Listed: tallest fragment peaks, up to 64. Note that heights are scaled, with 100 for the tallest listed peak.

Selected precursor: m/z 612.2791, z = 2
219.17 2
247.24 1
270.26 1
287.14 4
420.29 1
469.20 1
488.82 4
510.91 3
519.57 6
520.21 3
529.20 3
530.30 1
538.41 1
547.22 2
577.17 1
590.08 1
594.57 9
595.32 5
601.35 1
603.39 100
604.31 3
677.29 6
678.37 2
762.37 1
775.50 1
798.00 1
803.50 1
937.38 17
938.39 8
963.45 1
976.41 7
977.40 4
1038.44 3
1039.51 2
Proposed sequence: GQTPYPGMMNK
Confidence: almost certain, 99%
Formula: C52H82N14O16S2; Monoisotopic mass: 1222.5475 Da; Precursor mass error: -3.1 ppm; Share of listed intensity explained: 75%; Measured neutral mass: 1222.544 Da; Order taken from the database: G1-Q2, P4-Y5, P6-K11
Explained peaks: b3 (287.14); y9-H2O^2+ (510.91); y9^2+ (519.57); b5-H2O (529.20); b5-H2O M+1 (530.30); b5 (547.22); precursor-H2O^2+ (603.39); y6 (677.29); y6 M+1 (678.37); y8 (937.38); y8 M+1 (938.39); y9 (1038.44); y9 M+1 (1039.51)

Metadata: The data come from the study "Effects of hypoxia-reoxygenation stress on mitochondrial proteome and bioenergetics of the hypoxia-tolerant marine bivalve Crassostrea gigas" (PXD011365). Derived from Magallana gigas. Conditions of this sample: material: gill mitochondria; extract: phosphoprotein-enriched mitochondrial proteins. The digesting enzyme was trypsin. Fragment masses are of low resolution, good to about 0.5 m/z.